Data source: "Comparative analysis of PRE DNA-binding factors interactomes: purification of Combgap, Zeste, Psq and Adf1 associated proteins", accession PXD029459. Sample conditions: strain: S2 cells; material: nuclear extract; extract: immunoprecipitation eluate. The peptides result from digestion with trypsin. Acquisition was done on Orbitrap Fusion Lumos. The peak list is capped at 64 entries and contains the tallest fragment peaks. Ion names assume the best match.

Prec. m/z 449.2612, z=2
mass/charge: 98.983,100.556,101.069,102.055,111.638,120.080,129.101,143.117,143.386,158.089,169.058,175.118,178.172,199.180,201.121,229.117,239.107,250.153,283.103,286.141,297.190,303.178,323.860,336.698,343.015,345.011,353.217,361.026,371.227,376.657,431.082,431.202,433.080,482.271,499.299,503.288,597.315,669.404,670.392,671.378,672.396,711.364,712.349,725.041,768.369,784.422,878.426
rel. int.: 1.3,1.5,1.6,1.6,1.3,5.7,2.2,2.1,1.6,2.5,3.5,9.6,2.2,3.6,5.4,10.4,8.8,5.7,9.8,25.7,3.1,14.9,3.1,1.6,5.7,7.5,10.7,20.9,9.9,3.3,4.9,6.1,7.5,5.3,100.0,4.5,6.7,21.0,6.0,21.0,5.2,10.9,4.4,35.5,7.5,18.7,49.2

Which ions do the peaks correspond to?
175.118 y1+, 499.299 y5+, 250.153 y5++, 669.404 y7+, 784.422 y8+, 229.117 b2+, 286.141 b3+, 482.271 y5-NH3+, 201.121 a2+

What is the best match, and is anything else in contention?
LDGIPAGVR, probability 0.98

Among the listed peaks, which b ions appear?
b2 and b3.